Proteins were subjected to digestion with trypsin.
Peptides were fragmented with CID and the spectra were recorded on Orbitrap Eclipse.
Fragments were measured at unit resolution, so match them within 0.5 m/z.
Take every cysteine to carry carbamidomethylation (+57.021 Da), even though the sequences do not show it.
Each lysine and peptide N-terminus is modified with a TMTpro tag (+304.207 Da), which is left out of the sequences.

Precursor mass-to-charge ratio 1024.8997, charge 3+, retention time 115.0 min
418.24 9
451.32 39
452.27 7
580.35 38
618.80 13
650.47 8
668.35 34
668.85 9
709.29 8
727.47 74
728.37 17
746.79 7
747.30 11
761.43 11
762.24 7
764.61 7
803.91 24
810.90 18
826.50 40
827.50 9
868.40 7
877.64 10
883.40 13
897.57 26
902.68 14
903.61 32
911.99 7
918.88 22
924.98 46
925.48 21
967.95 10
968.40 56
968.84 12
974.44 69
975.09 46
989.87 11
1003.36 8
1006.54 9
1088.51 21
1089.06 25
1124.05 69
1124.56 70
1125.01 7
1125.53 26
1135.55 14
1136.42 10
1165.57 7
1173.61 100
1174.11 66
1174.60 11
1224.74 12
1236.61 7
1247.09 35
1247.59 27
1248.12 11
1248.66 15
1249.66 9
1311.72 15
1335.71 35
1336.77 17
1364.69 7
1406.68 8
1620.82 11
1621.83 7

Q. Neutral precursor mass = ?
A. Evaluating 3 × (m/z − 1.00728) gives 3071.677 Da.

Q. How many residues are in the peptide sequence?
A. Its length is 23 residues.

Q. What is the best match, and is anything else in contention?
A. ITTTTDLDAVADVDIVVEAVFEK, probability 0.99

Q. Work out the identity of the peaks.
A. 1173.61 -> b20++ | 727.47 -> y3 | 1124.56 -> b19++ | 974.44 -> b16++ | 924.98 -> b15++ | 826.50 -> y4 | 451.32 -> y1 | 580.35 -> y2 | 1247.09 -> b21++ | 1335.71 -> b10 | 668.35 -> b10++ | 897.57 -> y5 | 1089.06 -> b18++ | 918.88 -> y14++ | 810.90 -> b13++ | 1336.77 -> b10 isotope | 728.37 -> y3 isotope | 1311.72 -> b22++ | 618.80 -> b9++ | 1224.74 -> y8 | 761.43 -> b12++ | 1620.82 -> b13 | 418.24 -> b1 | 827.50 -> y4 isotope | 709.29 -> y3-H2O | 1406.68 -> b11 | 1621.83 -> b13 isotope | 452.27 -> y1 isotope | 868.40 -> b14++ | 1165.57 -> b8 | 1236.61 -> b9

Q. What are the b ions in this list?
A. b1, b8, b9, b10, b11, b12, b13, b14, b15, b16, b18, b19, b20, b21 and b22.

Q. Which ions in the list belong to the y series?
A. y1, y2, y3, y4, y5, y8 and y14.

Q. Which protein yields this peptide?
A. 3-hydroxybutyryl-CoA dehydrogenase, 3-hydroxyacyl-CoA dehydrogenase (KY5_5502, A0A291QFE2), residues 70 to 92.

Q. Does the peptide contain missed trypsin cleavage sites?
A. The peptide contains none.